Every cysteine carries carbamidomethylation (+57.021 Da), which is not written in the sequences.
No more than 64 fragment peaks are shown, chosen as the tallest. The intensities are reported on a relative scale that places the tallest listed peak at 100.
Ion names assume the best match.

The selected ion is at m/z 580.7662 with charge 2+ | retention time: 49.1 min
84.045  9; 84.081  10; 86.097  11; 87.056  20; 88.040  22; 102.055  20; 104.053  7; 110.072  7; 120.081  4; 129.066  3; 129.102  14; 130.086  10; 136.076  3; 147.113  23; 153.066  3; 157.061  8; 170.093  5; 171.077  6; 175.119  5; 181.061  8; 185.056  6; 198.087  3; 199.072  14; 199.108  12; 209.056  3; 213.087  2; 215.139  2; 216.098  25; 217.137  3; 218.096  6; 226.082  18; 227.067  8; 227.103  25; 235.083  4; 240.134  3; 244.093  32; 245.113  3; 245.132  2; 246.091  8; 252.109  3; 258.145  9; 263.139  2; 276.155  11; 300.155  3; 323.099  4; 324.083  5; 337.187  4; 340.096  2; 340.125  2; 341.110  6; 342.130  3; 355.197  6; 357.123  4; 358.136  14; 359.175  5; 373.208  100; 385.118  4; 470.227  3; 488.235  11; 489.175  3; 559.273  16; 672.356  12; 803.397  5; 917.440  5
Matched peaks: y1 +K at 147.11, y2 +E at 276.16, y3 +P at 373.21, y4 +D at 488.24, y5 +A at 559.27, y6 +L at 672.36, y7 +M at 803.40, y8 +N at 917.44, b2 +NE at 244.09, b3 +N at 358.14, b4 +M at 489.18, y1-H2O at 129.10, y1-NH3 at 130.09, y2-H2O at 258.15, y3-H2O at 355.20, y4-H2O at 470.23, b2-H2O at 226.08, b2-NH3 at 227.07, b3-H2O at 340.13, b3-NH3 at 341.11, a1 at 87.06, a2 at 216.10, int. PE-CO at 199.11, int. DP at 213.09, int. ML-CO at 217.14, int. NM-CO at 218.10, int. PE at 227.10, int. ML at 245.13, int. NM at 246.09, int. LAD at 300.16, int. DPE at 342.13, int. NML at 359.18, E-H2O immonium at 84.05, K-NH3 immonium at 84.08, L/I immonium at 86.10, D immonium at 88.04, E immonium at 102.06, M immonium at 104.05
Hits:
* NENMLADPEK (secure)
Formula: C47H77N13O19S | Intensity explained: 81% | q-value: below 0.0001 | From protein: Leucine--tRNA ligase (leuS, P67512) | Location: 508-517 | Protein's organism: Staphylococcus aureus | Observed mass: 1159.518 Da | Residues the ladder does not order: N1-E2

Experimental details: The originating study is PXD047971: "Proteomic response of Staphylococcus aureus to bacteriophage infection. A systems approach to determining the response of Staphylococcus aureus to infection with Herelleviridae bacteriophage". Source organism: Staphylococcus aureus. The sample: strain: SA191REV (sequence type 239); material: cells; medium: LB. Proteolytic enzyme: trypsin. Instrument | Q Exactive HF.